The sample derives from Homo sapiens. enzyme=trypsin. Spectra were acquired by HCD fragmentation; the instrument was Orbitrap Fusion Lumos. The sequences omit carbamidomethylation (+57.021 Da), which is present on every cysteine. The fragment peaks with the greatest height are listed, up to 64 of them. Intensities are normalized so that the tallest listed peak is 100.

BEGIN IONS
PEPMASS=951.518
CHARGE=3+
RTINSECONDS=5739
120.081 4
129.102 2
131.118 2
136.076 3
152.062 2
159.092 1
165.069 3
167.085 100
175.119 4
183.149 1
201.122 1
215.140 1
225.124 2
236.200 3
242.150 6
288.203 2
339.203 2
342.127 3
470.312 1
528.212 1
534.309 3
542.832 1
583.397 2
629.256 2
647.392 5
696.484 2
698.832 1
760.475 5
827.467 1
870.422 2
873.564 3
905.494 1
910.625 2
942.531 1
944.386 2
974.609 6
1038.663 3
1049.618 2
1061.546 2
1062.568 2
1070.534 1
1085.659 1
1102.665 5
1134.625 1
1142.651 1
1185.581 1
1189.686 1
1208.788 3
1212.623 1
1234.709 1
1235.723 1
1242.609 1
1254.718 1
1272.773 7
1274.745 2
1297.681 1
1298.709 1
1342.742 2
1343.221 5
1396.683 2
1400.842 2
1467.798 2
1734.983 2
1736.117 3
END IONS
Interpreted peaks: 175.119: y1 +R, 288.203: y2 +L, 534.309: y4 +M(ox)V, 647.392: y5 +L, 760.475: y6 +L, 873.564: y7 +L, 974.609: y8 +T, 1102.665: y9 +Q, 1272.773: y11 +GL, 1400.842: y12 +Q, 242.150: b2 +LQ, 339.203: b3 +P, 470.312: y4-CH4SO, 583.397: y5-CH4SO, 1038.663: y9-CH4SO, 542.832: y9-H2O^2, 1297.681: y23-NH3^2, 225.124: b2-NH3, 342.127: internal-PED, 528.212: internal-PEDW, 629.256: internal-PEDWT, 159.092: W immonium
Best match: LQPEDWTSLDGPLQGLQTLLLM(ox)VLR, 90%
Explained intensity: 28%
Backbone bonds with an ion: 12 of 24
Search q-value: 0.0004
Species: Homo sapiens
Order not fixed by the main ion series: L1-Q2, E4-L13, G15-L16, M22-V23